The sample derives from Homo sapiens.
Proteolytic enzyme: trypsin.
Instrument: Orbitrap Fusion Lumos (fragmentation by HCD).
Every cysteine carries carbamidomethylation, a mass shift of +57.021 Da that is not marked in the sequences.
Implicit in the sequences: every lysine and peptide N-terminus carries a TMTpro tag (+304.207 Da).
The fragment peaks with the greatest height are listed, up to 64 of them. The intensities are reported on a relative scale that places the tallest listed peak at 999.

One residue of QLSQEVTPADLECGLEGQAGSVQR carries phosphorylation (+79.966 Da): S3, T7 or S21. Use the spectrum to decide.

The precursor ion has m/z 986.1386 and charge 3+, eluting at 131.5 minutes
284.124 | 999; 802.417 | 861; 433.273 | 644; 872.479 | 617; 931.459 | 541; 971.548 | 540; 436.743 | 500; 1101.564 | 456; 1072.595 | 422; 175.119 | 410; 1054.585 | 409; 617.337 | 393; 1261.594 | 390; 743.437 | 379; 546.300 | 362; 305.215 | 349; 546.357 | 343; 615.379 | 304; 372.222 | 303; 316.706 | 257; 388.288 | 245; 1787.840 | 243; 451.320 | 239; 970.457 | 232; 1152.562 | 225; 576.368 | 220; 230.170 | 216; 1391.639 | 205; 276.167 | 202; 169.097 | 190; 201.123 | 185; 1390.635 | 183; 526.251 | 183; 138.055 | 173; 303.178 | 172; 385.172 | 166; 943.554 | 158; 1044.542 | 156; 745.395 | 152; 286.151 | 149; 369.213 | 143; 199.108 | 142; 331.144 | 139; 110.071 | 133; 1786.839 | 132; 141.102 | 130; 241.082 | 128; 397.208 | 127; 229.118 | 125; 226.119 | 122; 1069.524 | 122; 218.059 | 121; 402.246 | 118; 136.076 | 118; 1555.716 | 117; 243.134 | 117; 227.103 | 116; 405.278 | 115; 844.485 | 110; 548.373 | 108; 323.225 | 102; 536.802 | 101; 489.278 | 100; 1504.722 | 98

Modified at S3: QLS(ph)QEVTPADLECGLEGQAGSVQR. What is seen for b5 at 970.457 and b6 at 1069.524 fits S3 and does not fit T7. On the basis of y8 at 802.417, y9 at 931.459 and y11 at 1101.564, the site that fits is S3, not S21.

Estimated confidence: 0.99
Fragment annotation: 175.119 y1 | 303.178 y2 | 402.246 y3 | 489.278 y4 | 546.300 y5 | 617.337 y6 | 745.395 y7 | 802.417 y8 | 931.459 y9 | 1044.542 y10 | 1101.564 y11 | 1261.594 y12 | 1390.635 y13 | 1786.839 y17 | 433.273 b1 | 546.357 b2 | 970.457 b5 | 1069.524 b6 | 286.151 y2-NH3 | 615.379 b3-H3PO4 | 743.437 b4-H3PO4 | 872.479 b5-H3PO4 | 971.548 b6-H3PO4 | 1072.595 b7-H3PO4 | 1152.562 b7-H2O | 405.278 a1 | 141.102 int(PA-CO) | 169.097 int(PA) | 199.108 int(TP) | 201.123 int(VT) | 218.059 int(CG) | 229.118 int(EV) | 243.134 int(LE) | 284.124 int(PAD) | 331.144 int(CGL) | 369.213 int(VTPA) | 385.172 int(TPAD) | 397.208 int(PADL) | 526.251 int(PADLE) | 305.215 intact tag | 1391.639 y13 isotope | 1787.840 y17 isotope